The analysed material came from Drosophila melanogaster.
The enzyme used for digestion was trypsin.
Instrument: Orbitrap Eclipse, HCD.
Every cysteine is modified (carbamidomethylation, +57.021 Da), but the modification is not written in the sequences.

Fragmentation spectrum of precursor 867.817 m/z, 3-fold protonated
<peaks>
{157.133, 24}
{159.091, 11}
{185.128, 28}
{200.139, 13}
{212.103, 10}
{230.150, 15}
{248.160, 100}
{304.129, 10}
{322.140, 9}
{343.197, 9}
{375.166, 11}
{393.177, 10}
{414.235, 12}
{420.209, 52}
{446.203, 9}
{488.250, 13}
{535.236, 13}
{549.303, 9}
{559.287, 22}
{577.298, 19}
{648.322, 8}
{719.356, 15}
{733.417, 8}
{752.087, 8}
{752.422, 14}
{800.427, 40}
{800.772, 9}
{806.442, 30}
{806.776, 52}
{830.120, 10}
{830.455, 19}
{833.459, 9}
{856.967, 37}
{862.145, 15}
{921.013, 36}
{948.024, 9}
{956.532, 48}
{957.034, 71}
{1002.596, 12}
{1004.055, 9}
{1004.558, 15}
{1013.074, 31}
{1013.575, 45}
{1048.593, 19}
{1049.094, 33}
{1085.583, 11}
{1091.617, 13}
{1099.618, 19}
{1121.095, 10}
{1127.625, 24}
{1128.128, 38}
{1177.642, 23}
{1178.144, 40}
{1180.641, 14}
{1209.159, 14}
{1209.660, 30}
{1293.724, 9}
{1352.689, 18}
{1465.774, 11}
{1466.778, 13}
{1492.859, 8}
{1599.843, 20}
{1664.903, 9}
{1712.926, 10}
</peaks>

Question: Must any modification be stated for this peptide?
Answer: None to report.

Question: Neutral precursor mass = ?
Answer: Applying (m/z − 1.00728) × 3 yields 2600.429 Da.

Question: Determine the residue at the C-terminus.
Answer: That is lysine (K).

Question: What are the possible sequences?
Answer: LAYGTALAKIGQNNLRVVALDGDTK 0.99

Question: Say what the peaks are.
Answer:
y2+ 248.160
y4+ 420.209
y5+ 535.236
y6+ 648.322
y7+ 719.356
y15+ 1599.843
y15++ 800.427
y16+ 1712.926
y16++ 856.967
y17++ 921.013
y18++ 956.532
y19++ 1013.074
y20++ 1048.593
y22++ 1127.625
y22+++ 752.087
y23++ 1209.159
y23+++ 806.442
y24+++ 830.120
b2+ 185.128
b6+ 577.298
b10+ 1002.596
b21++ 1091.617
b23++ 1177.642
y2-H2O+ 230.150
y18-NH3++ 948.024
y19-NH3++ 1004.558
b5-H2O+ 488.250
b6-H2O+ 559.287
a2+ 157.133
a6+ 549.303
p-NH3+++ 862.145
internal AK 200.139
internal YGT-H2O 304.129
internal YGT 322.140
internal GTAL 343.197
internal AYGT 393.177
y22+++ isotope 752.422
y23+++ isotope 806.776
y24+++ isotope 830.455
y18++ isotope 957.034
y19++ isotope 1013.575
y20++ isotope 1049.094
y22++ isotope 1128.128
b23++ isotope 1178.144
y23++ isotope 1209.660